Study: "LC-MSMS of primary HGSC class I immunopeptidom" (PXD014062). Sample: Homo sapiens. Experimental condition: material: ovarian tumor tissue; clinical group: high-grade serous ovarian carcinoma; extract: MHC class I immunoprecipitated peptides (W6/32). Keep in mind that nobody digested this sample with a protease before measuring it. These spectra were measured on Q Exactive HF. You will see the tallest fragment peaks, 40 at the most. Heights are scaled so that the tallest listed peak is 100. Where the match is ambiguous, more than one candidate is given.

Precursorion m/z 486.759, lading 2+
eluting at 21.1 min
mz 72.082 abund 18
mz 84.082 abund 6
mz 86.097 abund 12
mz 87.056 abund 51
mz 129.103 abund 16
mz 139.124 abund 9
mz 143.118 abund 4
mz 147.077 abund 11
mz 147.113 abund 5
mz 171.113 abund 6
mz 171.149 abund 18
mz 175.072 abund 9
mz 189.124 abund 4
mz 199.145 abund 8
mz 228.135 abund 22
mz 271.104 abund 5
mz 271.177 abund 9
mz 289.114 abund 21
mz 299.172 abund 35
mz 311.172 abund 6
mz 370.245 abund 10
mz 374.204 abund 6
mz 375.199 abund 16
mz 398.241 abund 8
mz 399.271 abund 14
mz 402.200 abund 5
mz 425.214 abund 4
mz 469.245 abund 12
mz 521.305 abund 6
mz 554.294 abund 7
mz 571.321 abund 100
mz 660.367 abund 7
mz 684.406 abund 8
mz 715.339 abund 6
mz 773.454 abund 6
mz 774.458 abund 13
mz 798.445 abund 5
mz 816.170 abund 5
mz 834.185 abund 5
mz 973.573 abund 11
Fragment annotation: 147.113 is y1 +K | 375.199 is y3 +NN | 571.321 is y5 +PV | 684.406 is y6 +L | 798.445 is y7 +N | 175.072 is b2 +SS | 289.114 is b3 +N | 402.200 is b4 +L | 129.103 is y1-H2O | 554.294 is y5-NH3 | 271.104 is b3-H2O | 147.077 is a2 | 374.204 is a4 | 228.135 is int(NL) | 311.172 is int(PVN) | 425.214 is int(PVNN) | 72.082 is immonium V | 84.082 is immonium K-NH3 | 86.097 is immonium L/I | 87.056 is immonium N
Putative peptide: SSNLPVNNK
Probability: 0.99
Chemical formula: C40H69N13O15
Monoisotopic mass: 971.5036 Da
Backbone bonds with an ion: 5 of 8
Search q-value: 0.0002
Precursor neutral mass: 971.503 Da
Order taken from the database: P5-V6